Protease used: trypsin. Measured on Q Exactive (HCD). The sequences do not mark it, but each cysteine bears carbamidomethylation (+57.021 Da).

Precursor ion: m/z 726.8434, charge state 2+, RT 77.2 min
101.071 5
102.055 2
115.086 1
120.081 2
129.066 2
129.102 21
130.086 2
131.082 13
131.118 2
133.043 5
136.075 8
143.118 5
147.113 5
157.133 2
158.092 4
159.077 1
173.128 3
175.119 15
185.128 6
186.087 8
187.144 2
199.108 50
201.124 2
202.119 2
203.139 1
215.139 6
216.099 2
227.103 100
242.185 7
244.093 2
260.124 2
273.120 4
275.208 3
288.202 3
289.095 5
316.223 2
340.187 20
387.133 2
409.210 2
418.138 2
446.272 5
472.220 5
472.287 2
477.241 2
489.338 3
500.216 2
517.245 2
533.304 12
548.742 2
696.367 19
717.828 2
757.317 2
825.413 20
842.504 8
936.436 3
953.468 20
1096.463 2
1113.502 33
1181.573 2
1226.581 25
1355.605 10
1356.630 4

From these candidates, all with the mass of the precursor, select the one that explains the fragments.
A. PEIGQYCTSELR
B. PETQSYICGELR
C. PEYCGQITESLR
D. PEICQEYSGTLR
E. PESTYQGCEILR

D, which is PEICQEYSGTLR. Matching the b and y ions to the spectrum gives 7 for A, 5 for B, 5 for C, 14 for D and 5 for E.

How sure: 0.99
Assigned peaks: 175.12 y1; 288.20 y2; 446.27 y4; 533.30 y5; 696.37 y6; 825.41 y7; 953.47 y8; 477.24 y8²⁺; 1113.50 y9; 1226.58 y10; 227.10 b2; 340.19 b3; 500.22 b4; 757.32 b6; 158.09 y1-NH3; 936.44 y8-NH3; 1096.46 y9-NH3; 548.74 y9-NH3²⁺; 199.11 a2; 472.22 a4; 131.08 int(GT-CO); 159.08 int(GT); 187.14 int(TL-CO); 215.14 int(TL); 289.10 int(CQ); 418.14 int(CQE); 101.07 immonium Q; 102.06 immonium E; 133.04 immonium C(cam); 136.08 immonium Y